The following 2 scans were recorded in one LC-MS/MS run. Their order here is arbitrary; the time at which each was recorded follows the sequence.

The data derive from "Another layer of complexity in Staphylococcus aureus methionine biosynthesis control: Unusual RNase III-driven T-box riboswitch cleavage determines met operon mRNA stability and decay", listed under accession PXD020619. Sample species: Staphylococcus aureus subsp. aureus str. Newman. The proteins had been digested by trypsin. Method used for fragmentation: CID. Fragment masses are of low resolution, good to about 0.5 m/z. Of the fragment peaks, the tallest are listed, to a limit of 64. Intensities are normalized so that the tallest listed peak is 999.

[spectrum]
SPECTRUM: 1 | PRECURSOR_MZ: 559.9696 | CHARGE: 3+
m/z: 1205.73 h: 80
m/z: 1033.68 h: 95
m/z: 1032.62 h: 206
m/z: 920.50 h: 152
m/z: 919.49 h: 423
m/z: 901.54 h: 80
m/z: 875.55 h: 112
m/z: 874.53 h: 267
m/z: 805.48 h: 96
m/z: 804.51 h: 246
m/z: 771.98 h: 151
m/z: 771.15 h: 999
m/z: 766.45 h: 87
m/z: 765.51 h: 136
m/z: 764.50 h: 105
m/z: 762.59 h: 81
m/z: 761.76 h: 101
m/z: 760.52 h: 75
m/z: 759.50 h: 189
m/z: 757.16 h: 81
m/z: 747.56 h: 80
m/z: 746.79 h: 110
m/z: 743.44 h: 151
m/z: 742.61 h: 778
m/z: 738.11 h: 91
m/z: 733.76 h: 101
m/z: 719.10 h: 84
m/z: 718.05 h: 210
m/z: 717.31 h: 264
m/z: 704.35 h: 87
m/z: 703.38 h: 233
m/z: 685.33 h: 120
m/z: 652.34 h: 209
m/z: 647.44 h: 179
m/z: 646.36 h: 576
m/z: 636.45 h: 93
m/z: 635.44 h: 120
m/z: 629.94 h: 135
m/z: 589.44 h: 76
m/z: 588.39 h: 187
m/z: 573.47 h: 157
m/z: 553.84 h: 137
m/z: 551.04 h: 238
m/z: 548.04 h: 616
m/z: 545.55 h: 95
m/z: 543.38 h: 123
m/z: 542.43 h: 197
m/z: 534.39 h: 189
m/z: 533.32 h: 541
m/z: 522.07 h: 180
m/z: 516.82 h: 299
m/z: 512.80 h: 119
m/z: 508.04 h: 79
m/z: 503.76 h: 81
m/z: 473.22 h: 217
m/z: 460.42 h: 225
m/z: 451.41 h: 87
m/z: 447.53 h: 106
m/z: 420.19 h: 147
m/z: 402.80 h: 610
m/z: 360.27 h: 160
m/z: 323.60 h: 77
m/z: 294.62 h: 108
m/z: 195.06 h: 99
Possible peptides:
* HGPQILIDTDDLKGR: 99%
Ions assigned: 360.27 = y3, 473.22 = y4, 588.39 = y5, 703.38 = y6, 804.51 = y7, 402.80 = y7++, 919.49 = y8, 460.42 = y8++, 1032.62 = y9, 516.82 = y9++, 573.47 = y10++, 629.94 = y11++, 742.61 = y13++, 771.15 = y14++, 195.06 = b2, 420.19 = b4, 533.32 = b5, 646.36 = b6, 323.60 = b6++, 759.50 = b7, 874.53 = b8, 1205.73 = b11, 901.54 = y8-H2O, 451.41 = y8-H2O++, 508.04 = y9-H2O++, 534.39 = b5 13C, 589.44 = y5 13C, 647.44 = b6 13C, 704.35 = y6 13C, 760.52 = b7 13C, 805.48 = y7 13C, 875.55 = b8 13C, 920.50 = y8 13C, 1033.68 = y9 13C
Retention time: 67.4 min

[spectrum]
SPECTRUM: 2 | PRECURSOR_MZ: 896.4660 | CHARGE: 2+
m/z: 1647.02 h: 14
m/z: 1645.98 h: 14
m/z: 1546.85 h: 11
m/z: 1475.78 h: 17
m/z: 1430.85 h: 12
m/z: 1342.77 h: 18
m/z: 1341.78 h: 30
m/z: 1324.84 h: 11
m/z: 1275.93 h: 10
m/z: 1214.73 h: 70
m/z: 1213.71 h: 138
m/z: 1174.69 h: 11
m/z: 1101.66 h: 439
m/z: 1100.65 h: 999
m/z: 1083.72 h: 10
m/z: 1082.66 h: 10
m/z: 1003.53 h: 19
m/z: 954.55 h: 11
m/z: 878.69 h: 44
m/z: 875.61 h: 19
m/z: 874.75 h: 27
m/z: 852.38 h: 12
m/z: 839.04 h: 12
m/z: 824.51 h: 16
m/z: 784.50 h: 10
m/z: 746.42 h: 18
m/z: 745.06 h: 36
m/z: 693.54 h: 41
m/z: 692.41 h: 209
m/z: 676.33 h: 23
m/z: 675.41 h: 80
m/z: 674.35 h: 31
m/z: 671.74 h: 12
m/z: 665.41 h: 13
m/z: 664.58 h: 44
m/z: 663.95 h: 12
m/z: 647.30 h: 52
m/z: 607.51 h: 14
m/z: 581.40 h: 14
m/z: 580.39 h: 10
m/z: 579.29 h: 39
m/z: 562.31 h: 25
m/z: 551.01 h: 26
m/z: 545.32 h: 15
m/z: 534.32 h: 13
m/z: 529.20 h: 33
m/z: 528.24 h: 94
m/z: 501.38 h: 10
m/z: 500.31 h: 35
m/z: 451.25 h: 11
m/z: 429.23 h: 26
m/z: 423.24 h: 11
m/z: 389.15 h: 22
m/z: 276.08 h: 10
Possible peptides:
* FGVFQIPQEQTAEAVK: 99%
Ions assigned: 746.42 = y7, 1100.65 = y10, 551.01 = y10++, 1213.71 = y11, 1341.78 = y12, 745.06 = y13++, 579.29 = b5, 692.41 = b6, 1174.69 = b10, 1475.78 = b13, 1546.85 = b14, 500.31 = y5-NH3, 562.31 = b5-NH3, 674.35 = b6-H2O, 675.41 = b6-NH3, 664.58 = a6, 501.38 = y5-NH3 13C, 580.39 = b5 13C, 676.33 = b6-NH3 13C, 693.54 = b6 13C, 1101.66 = y10 13C, 1214.73 = y11 13C, 1342.77 = y12 13C
Retention time: 98.9 min